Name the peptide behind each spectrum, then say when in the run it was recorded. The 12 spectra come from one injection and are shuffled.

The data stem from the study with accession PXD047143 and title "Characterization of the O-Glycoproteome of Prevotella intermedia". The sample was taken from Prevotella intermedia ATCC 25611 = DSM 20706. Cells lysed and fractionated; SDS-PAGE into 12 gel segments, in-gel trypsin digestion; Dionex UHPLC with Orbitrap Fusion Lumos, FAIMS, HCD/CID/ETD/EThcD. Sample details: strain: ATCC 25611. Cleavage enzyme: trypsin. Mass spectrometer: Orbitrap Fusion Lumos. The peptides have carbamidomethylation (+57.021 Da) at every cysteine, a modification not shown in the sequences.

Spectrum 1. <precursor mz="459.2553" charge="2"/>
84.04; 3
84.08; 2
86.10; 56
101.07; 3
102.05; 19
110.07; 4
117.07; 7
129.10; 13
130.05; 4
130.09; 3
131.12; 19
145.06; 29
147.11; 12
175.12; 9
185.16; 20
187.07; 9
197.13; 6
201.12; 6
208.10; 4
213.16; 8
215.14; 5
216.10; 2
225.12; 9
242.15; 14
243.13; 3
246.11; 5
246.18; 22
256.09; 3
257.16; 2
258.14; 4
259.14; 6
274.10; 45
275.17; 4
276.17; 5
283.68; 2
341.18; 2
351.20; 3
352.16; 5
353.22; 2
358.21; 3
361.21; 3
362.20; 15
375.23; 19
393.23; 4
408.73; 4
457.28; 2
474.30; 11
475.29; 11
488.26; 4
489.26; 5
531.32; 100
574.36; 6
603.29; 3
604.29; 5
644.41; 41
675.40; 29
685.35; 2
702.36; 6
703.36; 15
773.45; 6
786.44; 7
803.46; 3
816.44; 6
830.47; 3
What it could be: {"SGEIGVVTR": "99%"}
Explained peaks:
84.04 → E-18 immonium
86.10 → L/I immonium
102.05 → E immonium
117.07 → a2
145.06 → b2
175.12 → y1
187.07 → int GE
201.12 → int VT
215.14 → int EI-28
225.12 → int EI-18
243.13 → int EI
246.11 → a3
256.09 → b3-18
257.16 → y5-18^2
259.14 → y2-17
274.10 → b3
276.17 → y2
358.21 → y3-17
375.23 → y3
457.28 → y4-17
474.30 → y4
531.32 → y5
644.41 → y6
773.45 → y7
830.47 → y8
Likely co-fragmented peptide: LQTVLSQK, charge 2, m/z 458.78; its peaks: y1 147.11, b2 242.15, y2 275.17, y3 362.20, y4 475.29, y5 574.36, y6 675.40, y7 803.46
RT: 26.3 min

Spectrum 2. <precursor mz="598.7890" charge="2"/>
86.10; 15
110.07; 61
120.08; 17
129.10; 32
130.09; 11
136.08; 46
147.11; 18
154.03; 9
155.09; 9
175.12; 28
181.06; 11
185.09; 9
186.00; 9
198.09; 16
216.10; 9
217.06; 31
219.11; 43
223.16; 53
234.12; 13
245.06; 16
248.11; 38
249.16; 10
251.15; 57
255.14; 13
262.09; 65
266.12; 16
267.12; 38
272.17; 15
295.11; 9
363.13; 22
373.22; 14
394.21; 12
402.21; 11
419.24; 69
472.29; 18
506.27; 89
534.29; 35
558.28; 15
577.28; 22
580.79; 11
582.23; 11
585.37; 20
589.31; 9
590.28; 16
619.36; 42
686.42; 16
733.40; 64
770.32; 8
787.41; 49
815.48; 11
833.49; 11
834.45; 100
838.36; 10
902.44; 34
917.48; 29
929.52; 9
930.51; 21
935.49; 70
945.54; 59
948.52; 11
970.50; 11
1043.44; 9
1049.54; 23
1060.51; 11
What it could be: {"M(+15.99)NTTNLSPFR": "98%"}
Explained peaks:
86.10 → L/I immonium
120.08 → F immonium
175.12 → y1
185.09 → int SP
198.09 → b2-64
216.10 → int NT
245.06 → b2-17
262.09 → b2
363.13 → b3
402.21 → y3-17
419.24 → y3
506.27 → y4
590.28 → precursor-17^2
619.36 → y5
733.40 → y6
834.45 → y7
917.48 → y8-18
935.49 → y8
1049.54 → y9
RT: 31.9 min

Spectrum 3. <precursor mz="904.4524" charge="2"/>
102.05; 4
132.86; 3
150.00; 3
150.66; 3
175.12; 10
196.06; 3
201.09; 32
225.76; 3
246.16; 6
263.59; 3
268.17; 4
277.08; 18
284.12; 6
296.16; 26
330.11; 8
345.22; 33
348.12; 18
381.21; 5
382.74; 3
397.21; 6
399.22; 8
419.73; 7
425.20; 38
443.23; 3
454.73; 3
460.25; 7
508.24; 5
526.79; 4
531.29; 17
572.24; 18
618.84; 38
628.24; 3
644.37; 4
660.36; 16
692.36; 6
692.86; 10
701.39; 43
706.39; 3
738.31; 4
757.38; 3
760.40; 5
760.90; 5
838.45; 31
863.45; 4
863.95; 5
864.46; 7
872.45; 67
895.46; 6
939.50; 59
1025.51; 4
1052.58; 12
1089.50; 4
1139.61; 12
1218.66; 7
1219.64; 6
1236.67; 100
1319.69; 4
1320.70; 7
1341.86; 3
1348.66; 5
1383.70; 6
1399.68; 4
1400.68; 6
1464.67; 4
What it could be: {"(-17.03)-QIAEM(+15.99)PSITHGIADVAR": "99%"}
Explained peaks:
102.05 → E immonium
175.12 → y1
201.09 → int AE
246.16 → y2
268.17 → a3
277.08 → int EM(+15.99)
296.16 → b3
330.11 → int AEM(+15.99)-18
345.22 → y3
348.12 → int AEM(+15.99)
397.21 → a4
399.22 → int PSIT
419.73 → y8^2
425.20 → b4
443.23 → y4-17
460.25 → y4
508.24 → b5-64
526.79 → y10^2
531.29 → y5
572.24 → b5
618.84 → y12^2
644.37 → y6
660.36 → y13-64^2
692.36 → y13^2
692.86 → y13^2 M+1
701.39 → y7
738.31 → b7-18
838.45 → y8
872.45 → precursor-64^2
895.46 → precursor-18^2
939.50 → y9
1052.58 → y10
1089.50 → b10-18
1139.61 → y11
1218.66 → y12-18
1219.64 → y12-17
1236.67 → y12
1348.66 → b13
1383.70 → y13
1399.68 → b14-64
1400.68 → b14-64 M+1
RT: 42.6 min

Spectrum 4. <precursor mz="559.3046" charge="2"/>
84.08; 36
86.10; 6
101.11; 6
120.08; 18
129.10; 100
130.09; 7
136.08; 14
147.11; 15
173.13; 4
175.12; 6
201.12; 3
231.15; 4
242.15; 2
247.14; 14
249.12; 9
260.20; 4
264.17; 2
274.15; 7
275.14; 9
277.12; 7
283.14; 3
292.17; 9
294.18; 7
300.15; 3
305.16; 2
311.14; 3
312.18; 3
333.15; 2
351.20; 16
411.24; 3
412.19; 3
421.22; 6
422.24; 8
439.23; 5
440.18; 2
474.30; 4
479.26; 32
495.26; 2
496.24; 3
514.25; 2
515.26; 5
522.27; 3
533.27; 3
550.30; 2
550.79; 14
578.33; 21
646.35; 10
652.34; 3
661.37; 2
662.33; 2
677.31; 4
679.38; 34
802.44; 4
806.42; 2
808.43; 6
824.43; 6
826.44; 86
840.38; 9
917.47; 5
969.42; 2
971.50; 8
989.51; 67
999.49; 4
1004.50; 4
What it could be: {"KYFTVGAGFK": "99%"}
Explained peaks:
84.08 → K-17 immonium
101.11 → a1
120.08 → F immonium
129.10 → y1-18
130.09 → y1-17
136.08 → Y immonium
147.11 → y1
173.13 → int TV-28
201.12 → int TV
249.12 → int FT
264.17 → a2
274.15 → b2-18
275.14 → b2-17
283.14 → int YF-28
292.17 → b2
294.18 → y2
311.14 → int YF
333.15 → int GAGF
351.20 → y3
411.24 → a3
412.19 → int YFT
421.22 → b3-18
422.24 → y4
439.23 → b3
479.26 → y5
495.26 → y9^2
522.27 → b4-18
550.30 → precursor-18^2
550.79 → precursor-17^2
578.33 → y6
661.37 → y7-18
679.38 → y7
806.42 → b8-18
808.43 → y8-18
824.43 → b8
826.44 → y8
971.50 → b9
989.51 → y9
RT: 30.6 min

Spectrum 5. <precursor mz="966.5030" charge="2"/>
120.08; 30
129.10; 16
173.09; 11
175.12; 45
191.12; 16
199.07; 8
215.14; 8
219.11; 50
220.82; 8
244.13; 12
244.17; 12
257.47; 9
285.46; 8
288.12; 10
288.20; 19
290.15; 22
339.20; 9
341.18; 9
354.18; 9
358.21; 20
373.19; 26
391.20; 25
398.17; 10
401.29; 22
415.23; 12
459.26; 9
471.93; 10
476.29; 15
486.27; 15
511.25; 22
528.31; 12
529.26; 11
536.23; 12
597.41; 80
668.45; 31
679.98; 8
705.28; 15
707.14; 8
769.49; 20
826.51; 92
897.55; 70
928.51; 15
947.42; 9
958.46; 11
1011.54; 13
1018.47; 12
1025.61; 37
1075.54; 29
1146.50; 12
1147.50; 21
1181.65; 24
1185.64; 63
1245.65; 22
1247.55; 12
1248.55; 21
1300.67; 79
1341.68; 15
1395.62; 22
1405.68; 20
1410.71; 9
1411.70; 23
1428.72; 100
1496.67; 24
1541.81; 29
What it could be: {"FAATLQDCQAGTAPVLIR": "99%"}
Explained peaks:
120.08 → F immonium
173.09 → int AT
175.12 → y1
191.12 → a2
215.14 → int TL
219.11 → b2
244.13 → int AAT
288.20 → y2
290.15 → b3
373.19 → b4-18
391.20 → b4
401.29 → y3
486.27 → b5-18
597.41 → y5
668.45 → y6
769.49 → y7
826.51 → y8
897.55 → y9
1025.61 → y10
1185.64 → y11
1300.67 → y12
1410.71 → y13-18
1411.70 → y13-17
1428.72 → y13
1541.81 → y14
Likely co-fragmented peptide: ETANLCGIM(+15.99)ASELGLNPK, charge 2, m/z 967.47; its peaks: y2 244.17, y3 358.21, y5 528.31, b5 529.26, y9 928.51, y10 1075.54, y12 1245.65, y13 1405.68
RT: 43.2 min

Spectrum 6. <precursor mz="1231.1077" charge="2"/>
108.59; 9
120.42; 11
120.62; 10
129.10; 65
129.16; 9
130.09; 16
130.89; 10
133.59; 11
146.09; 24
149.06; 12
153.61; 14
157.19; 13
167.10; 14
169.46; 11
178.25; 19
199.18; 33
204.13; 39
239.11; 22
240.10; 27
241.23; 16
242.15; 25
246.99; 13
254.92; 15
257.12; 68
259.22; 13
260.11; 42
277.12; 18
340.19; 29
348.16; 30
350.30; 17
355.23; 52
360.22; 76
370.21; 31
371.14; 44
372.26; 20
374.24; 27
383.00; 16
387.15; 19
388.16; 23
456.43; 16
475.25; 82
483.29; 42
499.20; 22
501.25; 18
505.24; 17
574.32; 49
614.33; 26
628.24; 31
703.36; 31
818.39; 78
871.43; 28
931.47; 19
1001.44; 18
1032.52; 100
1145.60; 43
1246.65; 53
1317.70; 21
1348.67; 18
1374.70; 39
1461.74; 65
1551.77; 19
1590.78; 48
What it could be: {"IIQQMQEESGATITIDEVDGVGK": "99%"}
Explained peaks:
129.10 → y1-18
130.09 → y1-17
199.18 → a2
204.13 → y2
242.15 → int IQ
257.12 → int QQ
260.11 → int QM
355.23 → b3
360.22 → y4
370.21 → int IQQ
387.15 → int QEE
388.16 → int QQM
475.25 → y5
483.29 → b4
501.25 → int IQQM
574.32 → y6
614.33 → b5
703.36 → y7
818.39 → y8
871.43 → b7
931.47 → y9
1032.52 → y10
1145.60 → y11
1246.65 → y12
1317.70 → y13
1374.70 → y14
1461.74 → y15
1590.78 → y16
RT: 45.0 min

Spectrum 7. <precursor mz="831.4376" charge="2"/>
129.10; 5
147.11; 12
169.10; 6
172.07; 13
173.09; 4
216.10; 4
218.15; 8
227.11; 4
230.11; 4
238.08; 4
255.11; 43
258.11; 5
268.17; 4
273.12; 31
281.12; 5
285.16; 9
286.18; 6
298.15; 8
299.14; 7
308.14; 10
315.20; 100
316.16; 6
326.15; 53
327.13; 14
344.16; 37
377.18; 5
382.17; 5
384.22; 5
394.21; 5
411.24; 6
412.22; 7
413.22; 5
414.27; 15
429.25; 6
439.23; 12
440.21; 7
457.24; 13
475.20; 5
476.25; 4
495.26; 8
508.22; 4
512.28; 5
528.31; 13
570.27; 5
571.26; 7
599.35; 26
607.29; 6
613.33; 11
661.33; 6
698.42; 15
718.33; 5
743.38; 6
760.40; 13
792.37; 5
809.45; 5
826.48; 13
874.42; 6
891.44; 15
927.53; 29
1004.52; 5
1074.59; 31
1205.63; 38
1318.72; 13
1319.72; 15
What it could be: {"GNTAIMFTQVANVPAK": "99%"}
Explained peaks:
129.10 → y1-18
147.11 → y1
169.10 → int PA
172.07 → b2
173.09 → int TA
216.10 → int NT
218.15 → y2
230.11 → int TQ
255.11 → b3-18
268.17 → int VPA
273.12 → b3
285.16 → int VAN
286.18 → int TAI
315.20 → y3
316.16 → a4
326.15 → b4-18
327.13 → b4-17
344.16 → b4
377.18 → int FTQ
384.22 → int VANV
413.22 → int QVAN
414.27 → y4
429.25 → a5
439.23 → b5-18
440.21 → b5-17
457.24 → b5
476.25 → int FTQV
508.22 → int MFTQ
528.31 → y5
570.27 → b6-18
571.26 → b6-17
599.35 → y6
698.42 → y7
718.33 → b7-17
809.45 → y8-17
826.48 → y8
927.53 → y9
1074.59 → y10
1205.63 → y11
1318.72 → y12
1319.72 → y12 M+1
RT: 41.9 min

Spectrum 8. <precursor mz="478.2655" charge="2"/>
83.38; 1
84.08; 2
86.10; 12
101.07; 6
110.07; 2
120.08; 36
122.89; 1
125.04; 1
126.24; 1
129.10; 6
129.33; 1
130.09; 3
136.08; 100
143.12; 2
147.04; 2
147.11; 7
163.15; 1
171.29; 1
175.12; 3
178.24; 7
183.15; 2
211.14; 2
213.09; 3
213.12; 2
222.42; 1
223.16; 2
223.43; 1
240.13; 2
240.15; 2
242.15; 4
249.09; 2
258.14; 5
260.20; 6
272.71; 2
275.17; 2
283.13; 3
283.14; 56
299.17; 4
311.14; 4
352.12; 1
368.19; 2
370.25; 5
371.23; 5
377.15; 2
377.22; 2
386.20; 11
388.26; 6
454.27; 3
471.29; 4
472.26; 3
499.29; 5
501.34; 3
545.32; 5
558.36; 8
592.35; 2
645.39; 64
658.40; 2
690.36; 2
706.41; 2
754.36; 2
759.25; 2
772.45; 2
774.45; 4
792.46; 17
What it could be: {"YFSGIQLK": "99%"}
Explained peaks:
84.08 → K-17 immonium
86.10 → L/I immonium
101.07 → Q immonium
120.08 → F immonium
129.10 → y1-18
130.09 → y1-17
136.08 → Y immonium
147.11 → y1
240.13 → int SGI-18
242.15 → int IQ
258.14 → int SGI
260.20 → y2
283.14 → a2
299.17 → int GIQ
311.14 → b2
370.25 → y3-18
371.23 → y3-17
386.20 → int SGIQ
388.26 → y3
501.34 → y4
558.36 → y5
645.39 → y6
774.45 → y7-18
792.46 → y7
RT: 36.2 min

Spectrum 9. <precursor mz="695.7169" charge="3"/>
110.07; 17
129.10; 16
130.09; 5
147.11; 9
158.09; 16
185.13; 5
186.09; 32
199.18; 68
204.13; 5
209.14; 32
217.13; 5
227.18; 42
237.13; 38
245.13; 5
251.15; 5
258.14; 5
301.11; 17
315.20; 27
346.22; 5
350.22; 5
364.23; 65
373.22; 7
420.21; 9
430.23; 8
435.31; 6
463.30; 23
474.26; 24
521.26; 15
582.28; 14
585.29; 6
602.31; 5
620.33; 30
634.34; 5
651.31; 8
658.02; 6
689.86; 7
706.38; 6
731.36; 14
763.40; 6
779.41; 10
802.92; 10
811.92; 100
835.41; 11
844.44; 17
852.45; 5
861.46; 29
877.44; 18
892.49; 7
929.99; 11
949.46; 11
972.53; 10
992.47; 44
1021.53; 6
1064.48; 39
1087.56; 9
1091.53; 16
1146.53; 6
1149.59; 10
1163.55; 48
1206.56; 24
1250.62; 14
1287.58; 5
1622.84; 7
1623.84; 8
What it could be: {"LLHVPFKYDKLEQPTEK": "99%"}
Explained peaks:
110.07 → H immonium
129.10 → y1-18
130.09 → y1-17
147.11 → y1
199.18 → a2
209.14 → int HV-28
217.13 → int PF-28
227.18 → b2
237.13 → int HV
245.13 → int PF
251.15 → int LH
258.14 → y2-18
346.22 → b3-18
350.22 → int LHV
364.23 → b3
373.22 → int PFK
435.31 → a4
463.30 → b4
474.26 → y4
585.29 → y5-17
602.31 → y5
620.33 → y15^3
651.31 → int PFKYD
658.02 → y16^3
689.86 → y11^2
731.36 → y6
763.40 → y12^2
779.41 → int PFKYDK
802.92 → y13-18^2
811.92 → y13^2
844.44 → y7
852.45 → y14-18^2
861.46 → y14^2
929.99 → y15^2
972.53 → y8
1087.56 → y9
1250.62 → y10
1622.84 → y13
1623.84 → y13 M+1
Likely co-fragmented peptide: NADVDGNYLDPAK, charge 2, m/z 696.32; its peaks: b2 186.09, b3 301.11, y3 315.20, y4 430.23, y6 706.38, y8 877.44, y9 992.47, y10 1091.53, y11 1206.56
RT: 33.0 min

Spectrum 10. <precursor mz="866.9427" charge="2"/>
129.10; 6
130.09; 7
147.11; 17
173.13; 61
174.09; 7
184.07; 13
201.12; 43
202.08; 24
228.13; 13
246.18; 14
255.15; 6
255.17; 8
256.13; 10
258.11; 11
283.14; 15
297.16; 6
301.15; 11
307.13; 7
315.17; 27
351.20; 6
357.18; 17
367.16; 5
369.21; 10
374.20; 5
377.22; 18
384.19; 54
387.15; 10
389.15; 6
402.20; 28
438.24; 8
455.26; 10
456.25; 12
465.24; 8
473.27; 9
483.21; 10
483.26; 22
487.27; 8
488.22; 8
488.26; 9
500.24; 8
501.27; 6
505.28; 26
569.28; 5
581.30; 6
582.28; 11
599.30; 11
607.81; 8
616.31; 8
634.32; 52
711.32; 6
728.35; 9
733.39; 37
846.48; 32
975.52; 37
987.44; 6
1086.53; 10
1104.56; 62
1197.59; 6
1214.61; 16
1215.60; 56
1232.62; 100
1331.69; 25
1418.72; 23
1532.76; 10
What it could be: {"SLNSVQEELVEQMVK": "99%"}
Explained peaks:
129.10 → y1-18
130.09 → y1-17
147.11 → y1
173.13 → a2
174.09 → int NS-28
184.07 → int NS-18
201.12 → b2
202.08 → int NS
228.13 → int LN
246.18 → y2
258.11 → int QE
283.14 → int NSV-18
297.16 → b3-18
301.15 → int NSV
315.17 → b3
357.18 → int VQE
374.20 → a4
377.22 → y3
384.19 → b4-18
387.15 → int QEE
389.15 → int EQM
402.20 → b4
473.27 → a5
483.26 → b5-18
487.27 → y4-18
488.22 → int VEQM
500.24 → int QEEL
501.27 → b5
505.28 → y4
607.81 → y10-18^2
616.31 → y5-18
634.32 → y5
733.39 → y6
846.48 → y7
975.52 → y8
1104.56 → y9
1214.61 → y10-18
1215.60 → y10-17
1232.62 → y10
1331.69 → y11
1418.72 → y12
1532.76 → y13
RT: 48.1 min

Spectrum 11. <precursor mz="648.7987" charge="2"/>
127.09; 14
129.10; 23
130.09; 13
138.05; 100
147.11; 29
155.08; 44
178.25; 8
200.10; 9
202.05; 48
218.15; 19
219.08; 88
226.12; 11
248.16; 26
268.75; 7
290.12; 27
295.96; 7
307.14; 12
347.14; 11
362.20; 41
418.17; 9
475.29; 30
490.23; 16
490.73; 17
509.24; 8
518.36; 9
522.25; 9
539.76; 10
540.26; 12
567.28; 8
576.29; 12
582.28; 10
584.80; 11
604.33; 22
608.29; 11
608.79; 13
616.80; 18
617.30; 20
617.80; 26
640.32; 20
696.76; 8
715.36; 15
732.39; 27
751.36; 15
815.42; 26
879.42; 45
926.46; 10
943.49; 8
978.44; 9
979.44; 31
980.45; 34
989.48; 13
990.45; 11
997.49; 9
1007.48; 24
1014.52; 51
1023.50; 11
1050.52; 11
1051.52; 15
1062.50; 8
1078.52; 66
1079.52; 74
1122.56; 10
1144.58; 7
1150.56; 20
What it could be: {"AM(+15.99)AQM(+15.99)QELNTK": "99%"}
Explained peaks:
129.10 → y1-18
130.09 → y1-17
147.11 → y1
155.08 → b2-64
219.08 → b2
226.12 → b3-64
248.16 → y2
290.12 → b3
347.14 → int M(+15.99)AQ
362.20 → y3
418.17 → b4
475.29 → y4
539.76 → y9^2
540.26 → y9^2 M+1
604.33 → y5
616.80 → precursor-64^2
617.30 → precursor-64^2 M+1
617.80 → precursor-64^2 M+2
715.36 → y6-17
732.39 → y6
815.42 → y7-64
879.42 → y7
989.48 → y8-18
990.45 → y8-17
1007.48 → y8
1014.52 → y9-64
1078.52 → y9
1079.52 → y9 M+1
RT: 19.9 min

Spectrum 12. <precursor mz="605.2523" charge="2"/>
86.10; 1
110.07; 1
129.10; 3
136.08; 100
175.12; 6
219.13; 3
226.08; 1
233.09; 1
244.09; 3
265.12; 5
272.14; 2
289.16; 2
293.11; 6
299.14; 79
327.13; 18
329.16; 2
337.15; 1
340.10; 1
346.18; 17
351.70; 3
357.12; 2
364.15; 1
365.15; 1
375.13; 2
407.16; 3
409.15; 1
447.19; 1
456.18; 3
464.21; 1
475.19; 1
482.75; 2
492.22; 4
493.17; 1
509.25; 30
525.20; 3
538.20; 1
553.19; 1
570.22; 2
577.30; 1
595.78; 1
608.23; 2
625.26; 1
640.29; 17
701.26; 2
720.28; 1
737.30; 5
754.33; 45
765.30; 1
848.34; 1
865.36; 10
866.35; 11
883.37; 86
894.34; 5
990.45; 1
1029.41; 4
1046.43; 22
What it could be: {"YYENMYGNR": "99%"}
Explained peaks:
136.08 → Y immonium
175.12 → y1
226.08 → int EN-18
244.09 → int EN
265.12 → int YE-28
272.14 → y2-17
289.16 → y2
293.11 → int YE
299.14 → a2
327.13 → b2
329.16 → y3-17
346.18 → y3
357.12 → int ENM-18
375.13 → int ENM
407.16 → int YEN
409.15 → int NMY
456.18 → b3
492.22 → y4-17
509.25 → y4
538.20 → int YENM
553.19 → b4-17
570.22 → b4
640.29 → y5
701.26 → b5
737.30 → y6-17
754.33 → y6
865.36 → y7-18
866.35 → y7-17
883.37 → y7
1029.41 → y8-17
1046.43 → y8
RT: 27.2 min